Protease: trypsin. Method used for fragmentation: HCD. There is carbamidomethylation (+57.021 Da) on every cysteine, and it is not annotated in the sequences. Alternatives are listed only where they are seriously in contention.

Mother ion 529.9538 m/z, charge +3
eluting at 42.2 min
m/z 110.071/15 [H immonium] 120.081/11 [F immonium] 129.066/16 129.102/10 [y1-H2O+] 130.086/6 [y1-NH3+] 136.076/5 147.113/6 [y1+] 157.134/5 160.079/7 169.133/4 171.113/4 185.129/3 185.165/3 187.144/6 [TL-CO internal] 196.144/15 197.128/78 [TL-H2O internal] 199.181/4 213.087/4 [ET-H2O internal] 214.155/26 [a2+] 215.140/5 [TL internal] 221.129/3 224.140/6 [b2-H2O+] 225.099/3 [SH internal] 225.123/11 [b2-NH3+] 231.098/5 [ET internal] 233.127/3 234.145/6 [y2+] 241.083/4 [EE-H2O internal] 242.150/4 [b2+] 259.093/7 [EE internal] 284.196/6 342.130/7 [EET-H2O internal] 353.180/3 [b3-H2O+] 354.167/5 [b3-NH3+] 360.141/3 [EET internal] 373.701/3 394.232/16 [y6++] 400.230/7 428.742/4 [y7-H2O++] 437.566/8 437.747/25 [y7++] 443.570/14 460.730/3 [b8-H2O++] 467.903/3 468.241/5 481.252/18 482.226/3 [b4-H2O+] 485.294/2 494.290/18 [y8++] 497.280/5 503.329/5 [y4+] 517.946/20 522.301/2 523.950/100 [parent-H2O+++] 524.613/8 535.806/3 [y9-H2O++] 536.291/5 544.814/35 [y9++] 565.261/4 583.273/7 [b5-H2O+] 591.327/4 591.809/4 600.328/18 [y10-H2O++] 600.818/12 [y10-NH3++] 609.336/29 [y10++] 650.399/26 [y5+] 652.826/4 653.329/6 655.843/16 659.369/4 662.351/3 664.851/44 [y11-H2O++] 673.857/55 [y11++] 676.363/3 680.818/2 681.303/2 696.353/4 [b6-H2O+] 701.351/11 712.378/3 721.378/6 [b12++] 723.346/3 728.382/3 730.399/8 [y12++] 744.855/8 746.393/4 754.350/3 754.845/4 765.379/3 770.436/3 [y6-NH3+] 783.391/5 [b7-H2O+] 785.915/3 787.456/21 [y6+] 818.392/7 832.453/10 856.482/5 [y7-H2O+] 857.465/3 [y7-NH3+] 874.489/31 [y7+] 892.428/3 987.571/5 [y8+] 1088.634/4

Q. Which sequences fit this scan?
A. QIEETLSHFRLSK, 99%